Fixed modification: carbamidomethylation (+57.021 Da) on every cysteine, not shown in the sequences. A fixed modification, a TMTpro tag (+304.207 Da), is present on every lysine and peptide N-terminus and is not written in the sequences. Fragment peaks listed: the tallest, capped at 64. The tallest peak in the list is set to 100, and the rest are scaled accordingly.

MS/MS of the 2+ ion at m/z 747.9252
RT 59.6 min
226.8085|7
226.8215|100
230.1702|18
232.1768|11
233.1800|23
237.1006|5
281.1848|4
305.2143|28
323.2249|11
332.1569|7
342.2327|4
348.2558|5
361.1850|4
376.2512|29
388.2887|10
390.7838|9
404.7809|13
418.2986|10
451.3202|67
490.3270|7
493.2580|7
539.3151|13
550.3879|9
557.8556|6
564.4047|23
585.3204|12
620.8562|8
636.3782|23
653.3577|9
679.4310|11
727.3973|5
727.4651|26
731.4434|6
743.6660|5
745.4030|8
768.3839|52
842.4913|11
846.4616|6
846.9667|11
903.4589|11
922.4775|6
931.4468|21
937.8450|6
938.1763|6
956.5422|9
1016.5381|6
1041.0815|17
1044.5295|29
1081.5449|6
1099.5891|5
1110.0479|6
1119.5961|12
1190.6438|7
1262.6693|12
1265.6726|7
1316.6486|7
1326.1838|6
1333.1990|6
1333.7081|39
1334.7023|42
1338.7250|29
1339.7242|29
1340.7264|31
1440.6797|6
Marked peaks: y1 +K at 451.32; y2 +L at 564.40; y3 +Y at 727.47; y4 +D at 842.49; y5 +N at 956.54; y6 +Y at 1119.60; b1 +A at 376.25; b2 +Y at 539.32; b3 +N at 653.36; b4 +D at 768.38; b5 +Y at 931.45; b6 +L at 1044.53; a1 at 348.26; a6 at 1016.54; tag ion at 305.21
Candidates, best first:
  AYNDYLK - near certain, 99%
Mods: only the fixed ones; Theoretical neutral mass: 1493.8375 Da; Error: -1.1 ppm; Bond coverage: 6 of 6; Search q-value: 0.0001; Taxon: Bdellovibrio bacteriovorus; Observed mass: 1493.836 Da

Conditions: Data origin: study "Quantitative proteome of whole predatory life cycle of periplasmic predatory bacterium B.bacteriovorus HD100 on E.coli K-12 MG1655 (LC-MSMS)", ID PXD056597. The sample was taken from Bdellovibrio bacteriovorus HD100. The sample: strain: HD100 and K-12 MG1655; material: cell pellet; genotype: wild type; medium: Ca/HEPES buffer. Digestion enzyme: trypsin. The instrument in this experiment was Orbitrap Fusion Lumos.